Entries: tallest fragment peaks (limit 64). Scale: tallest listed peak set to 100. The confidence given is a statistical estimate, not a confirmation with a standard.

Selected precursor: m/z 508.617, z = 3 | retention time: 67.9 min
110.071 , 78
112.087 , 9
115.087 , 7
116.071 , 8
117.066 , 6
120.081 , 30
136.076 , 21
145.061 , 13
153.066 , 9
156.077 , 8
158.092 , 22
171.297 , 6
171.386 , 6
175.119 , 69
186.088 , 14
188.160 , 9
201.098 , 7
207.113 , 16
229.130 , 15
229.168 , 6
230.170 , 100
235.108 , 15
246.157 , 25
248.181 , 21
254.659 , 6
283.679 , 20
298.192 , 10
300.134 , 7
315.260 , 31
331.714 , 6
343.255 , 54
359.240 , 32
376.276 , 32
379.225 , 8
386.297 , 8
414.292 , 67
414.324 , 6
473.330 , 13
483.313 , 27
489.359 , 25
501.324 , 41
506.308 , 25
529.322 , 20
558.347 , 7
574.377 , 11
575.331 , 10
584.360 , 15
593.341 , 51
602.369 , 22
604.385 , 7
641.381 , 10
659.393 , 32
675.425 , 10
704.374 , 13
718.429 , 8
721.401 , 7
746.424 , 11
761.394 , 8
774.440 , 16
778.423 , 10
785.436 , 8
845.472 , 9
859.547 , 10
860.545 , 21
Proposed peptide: [+229.1629]-LASTGSGQSFLAR
Assignment confidence: very high, 99%
Elemental formula: C63[13C]4H111N18[15N]O21
Monoisotopic mass: 1522.8306 Da
Intensity explained: 68%
Bonds covered: 12 of 12
Order taken from the database: none
Fragment annotation:
112.087: Imm-R-NH3
117.066: internal GS-CO
120.081: Imm-F
145.061: internal GS
158.092: y1-NH3
175.119: y1
186.088: internal GQ
207.113: internal SF-CO
229.130: y2-NH3
230.170: cleaved tag
235.108: internal SF
246.157: y2
315.260: a1
343.255: b1
359.240: y3
386.297: a2
414.292: b2
473.330: a3
483.313: b3-H2O
501.324: b3
506.308: y4
574.377: a4
575.331: y5-H2O
584.360: b4-H2O
593.341: y5
602.369: b4
641.381: b5-H2O
659.393: b5
704.374: y6-NH3
718.429: a6
721.401: y6
746.424: b6
761.394: y7-NH3
778.423: y7
785.436: b7-H2O

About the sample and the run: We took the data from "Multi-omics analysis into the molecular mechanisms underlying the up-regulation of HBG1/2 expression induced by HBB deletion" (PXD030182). Material from Homo sapiens was analysed. enzyme=trypsin. Recorded with HCD fragmentation (instrument: LTQ Orbitrap).